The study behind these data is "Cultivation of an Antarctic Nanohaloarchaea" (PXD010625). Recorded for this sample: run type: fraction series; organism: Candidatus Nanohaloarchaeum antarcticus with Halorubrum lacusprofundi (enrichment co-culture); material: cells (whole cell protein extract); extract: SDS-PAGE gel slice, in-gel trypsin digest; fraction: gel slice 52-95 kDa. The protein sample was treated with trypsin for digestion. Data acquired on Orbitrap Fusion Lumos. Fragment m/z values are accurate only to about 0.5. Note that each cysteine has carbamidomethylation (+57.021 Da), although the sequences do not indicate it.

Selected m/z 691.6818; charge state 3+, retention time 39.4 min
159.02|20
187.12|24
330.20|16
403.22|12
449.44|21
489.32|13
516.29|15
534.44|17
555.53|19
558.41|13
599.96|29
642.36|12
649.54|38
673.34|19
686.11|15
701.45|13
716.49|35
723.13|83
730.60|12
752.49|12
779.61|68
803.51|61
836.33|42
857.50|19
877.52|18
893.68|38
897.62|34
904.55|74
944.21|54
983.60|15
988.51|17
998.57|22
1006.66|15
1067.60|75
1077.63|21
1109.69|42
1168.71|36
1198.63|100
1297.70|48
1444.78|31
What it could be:
1. DATDLLFVMYTSGTTGRPK (secure)
Modified residues: none
Elemental formula: C91H145N23O30S
Backbone bonds with an ion: 13 of 18
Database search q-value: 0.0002
Precursor neutral mass: 2072.024 Da
Stretches of unproven order: D1-A2, T15-K19
Fragment matches: 187.12: b2, 330.20: y6²⁺, 403.22: b4, 516.29: b5, 534.44: y10²⁺, 558.41: y5, 599.96: y11²⁺, 642.36: y6-NH3, 649.54: y12²⁺, 686.11: prec-H2O³⁺, 716.49: y7, 723.13: y13²⁺, 779.61: y14²⁺, 803.51: y8, 836.33: y15²⁺, 857.50: b8-H2O, 893.68: y16²⁺, 904.55: y9, 944.21: y17²⁺, 988.51: b9-H2O, 1006.66: b9, 1067.60: y10, 1198.63: y11, 1297.70: y12, 1444.78: y13